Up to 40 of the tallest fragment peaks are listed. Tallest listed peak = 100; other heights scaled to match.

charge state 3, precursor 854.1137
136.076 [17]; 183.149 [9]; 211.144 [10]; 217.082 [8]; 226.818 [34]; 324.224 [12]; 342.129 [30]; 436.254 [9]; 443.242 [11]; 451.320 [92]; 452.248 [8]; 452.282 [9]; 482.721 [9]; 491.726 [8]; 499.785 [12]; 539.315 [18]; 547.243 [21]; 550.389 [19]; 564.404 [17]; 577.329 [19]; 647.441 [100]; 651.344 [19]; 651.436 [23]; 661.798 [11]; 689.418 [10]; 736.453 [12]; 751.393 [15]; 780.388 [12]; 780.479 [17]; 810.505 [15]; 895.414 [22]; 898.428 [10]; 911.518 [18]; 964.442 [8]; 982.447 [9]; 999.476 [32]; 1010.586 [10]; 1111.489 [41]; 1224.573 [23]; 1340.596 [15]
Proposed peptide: [+304.2071]-FSPDM[+15.9949]TPEDPIVMESIK[+304.2071]
Chance of being right: 0.99
Bonds covered: 12 of 16; Precursor neutral mass: 2559.319 Da; Order not shown by the fragments: P3-D4, P7-D9, P10-I11
Fragment ions:
342.13,internal PED
451.32,y1
452.28,b1
539.32,b2
564.40,y2
651.44,y3
751.39,b4
780.48,y4
898.43,b5
911.52,y5
999.48,b6
1010.59,y6
1340.60,b9

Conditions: The digesting enzyme was trypsin. Instrument = Orbitrap Fusion Lumos.